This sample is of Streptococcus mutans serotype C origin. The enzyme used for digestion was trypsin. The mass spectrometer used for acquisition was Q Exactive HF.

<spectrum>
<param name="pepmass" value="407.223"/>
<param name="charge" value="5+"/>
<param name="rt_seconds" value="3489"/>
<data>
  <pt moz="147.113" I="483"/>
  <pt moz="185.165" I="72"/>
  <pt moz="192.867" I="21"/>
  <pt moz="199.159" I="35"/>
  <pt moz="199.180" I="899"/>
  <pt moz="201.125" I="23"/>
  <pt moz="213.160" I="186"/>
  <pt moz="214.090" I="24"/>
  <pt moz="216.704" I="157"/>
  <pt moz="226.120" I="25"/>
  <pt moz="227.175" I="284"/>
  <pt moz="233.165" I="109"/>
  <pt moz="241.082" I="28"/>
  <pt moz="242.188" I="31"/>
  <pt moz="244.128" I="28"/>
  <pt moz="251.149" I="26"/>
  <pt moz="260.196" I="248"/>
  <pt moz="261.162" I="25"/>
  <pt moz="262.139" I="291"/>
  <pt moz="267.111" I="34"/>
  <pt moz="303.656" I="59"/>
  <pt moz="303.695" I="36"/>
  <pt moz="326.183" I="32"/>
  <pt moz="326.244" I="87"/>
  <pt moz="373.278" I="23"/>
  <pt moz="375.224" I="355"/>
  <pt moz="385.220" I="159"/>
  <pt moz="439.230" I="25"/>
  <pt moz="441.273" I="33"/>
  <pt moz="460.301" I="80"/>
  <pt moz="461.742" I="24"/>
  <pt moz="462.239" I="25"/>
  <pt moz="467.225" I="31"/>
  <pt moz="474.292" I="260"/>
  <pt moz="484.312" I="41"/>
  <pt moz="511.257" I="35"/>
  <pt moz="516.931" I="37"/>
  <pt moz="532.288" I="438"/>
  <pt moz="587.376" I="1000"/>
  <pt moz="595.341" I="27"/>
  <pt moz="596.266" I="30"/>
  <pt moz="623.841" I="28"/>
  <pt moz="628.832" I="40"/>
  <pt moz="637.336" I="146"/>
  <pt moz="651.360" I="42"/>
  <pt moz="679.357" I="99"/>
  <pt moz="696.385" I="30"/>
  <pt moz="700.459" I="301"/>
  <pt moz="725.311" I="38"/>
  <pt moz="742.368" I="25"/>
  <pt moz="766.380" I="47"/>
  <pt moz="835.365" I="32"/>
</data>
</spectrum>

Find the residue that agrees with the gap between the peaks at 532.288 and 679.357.
The match is phenylalanine (F): gap 147.069, residue mass 147.068.

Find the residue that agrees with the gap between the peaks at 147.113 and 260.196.
The distance between the peaks is 113.083, which fits the residue mass of leucine or isoleucine (L/I), 113.084.

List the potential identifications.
{"FIRDFKDTLHEEQLIK": "99%"}

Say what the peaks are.
147.11	y1
260.20	y2
373.28	y3
261.16	b2
532.29	b4
679.36	b5
461.74	b7^2
637.34	b10^2
766.38	b12^2
511.26	b12^3
242.19	y2-H2O
484.31	y4-NH3
233.17	a2
651.36	a5
385.22	internal IRD
467.23	internal DTLH
462.24	b7^2 isotope

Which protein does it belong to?
Alpha-1,4 glucan phosphorylase (IGS65_001035, A0AAX1K3M9), residues 8 to 23.

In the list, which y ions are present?
y1, y2 and y3.

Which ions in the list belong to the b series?
b2, b4, b5, b7, b10 and b12.

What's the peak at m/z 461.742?
The peak at m/z 461.742 is assigned to b7^2, which represents the first 7 residues (FIRDFKD), charge 2+.